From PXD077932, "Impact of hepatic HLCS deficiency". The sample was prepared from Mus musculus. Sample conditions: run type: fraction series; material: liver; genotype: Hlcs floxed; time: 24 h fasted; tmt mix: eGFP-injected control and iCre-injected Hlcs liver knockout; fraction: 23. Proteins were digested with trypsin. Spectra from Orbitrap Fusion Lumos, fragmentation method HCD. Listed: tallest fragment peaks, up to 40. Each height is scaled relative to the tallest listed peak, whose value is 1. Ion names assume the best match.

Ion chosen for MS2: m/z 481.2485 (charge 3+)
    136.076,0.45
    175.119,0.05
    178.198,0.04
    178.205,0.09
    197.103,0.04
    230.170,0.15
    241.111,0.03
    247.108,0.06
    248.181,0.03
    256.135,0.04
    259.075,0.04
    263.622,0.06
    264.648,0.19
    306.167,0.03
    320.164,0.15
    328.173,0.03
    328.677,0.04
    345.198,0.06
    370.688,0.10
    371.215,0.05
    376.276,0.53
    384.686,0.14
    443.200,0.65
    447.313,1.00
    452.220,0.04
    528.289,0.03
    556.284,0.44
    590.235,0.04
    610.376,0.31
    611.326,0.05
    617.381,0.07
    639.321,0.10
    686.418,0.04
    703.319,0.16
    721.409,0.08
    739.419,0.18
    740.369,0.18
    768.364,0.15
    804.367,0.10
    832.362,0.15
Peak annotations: y2 at 447.31, b4 at 443.20, y1 at 376.28, imm Y at 136.08, b5 at 556.28, y3 at 610.38, y4 at 739.42, b6 at 703.32, b7-CH4SO at 768.36, intact tag at 230.17, b7 at 832.36, a7 at 804.37, b6-CH4SO at 639.32, y4-H2O at 721.41, b2-NH3 at 197.10, a5 at 528.29, b3 at 328.17
Proposed sequence: GRNDLM[+15.9949]EYAK[+229.1629]
ID confidence: confident, 99%
Modified residues: oxidation on M6 and a TMT 6/10/11-plex tag on K10; Calculated mass: 1440.7234 Da; Mass error: +0.2 ppm; Matched intensity: 74%; Protein match: Argininosuccinate synthase (Ass1, P16460); Residues: 156-165; Species: Mus musculus; Observed mass: 1440.724 Da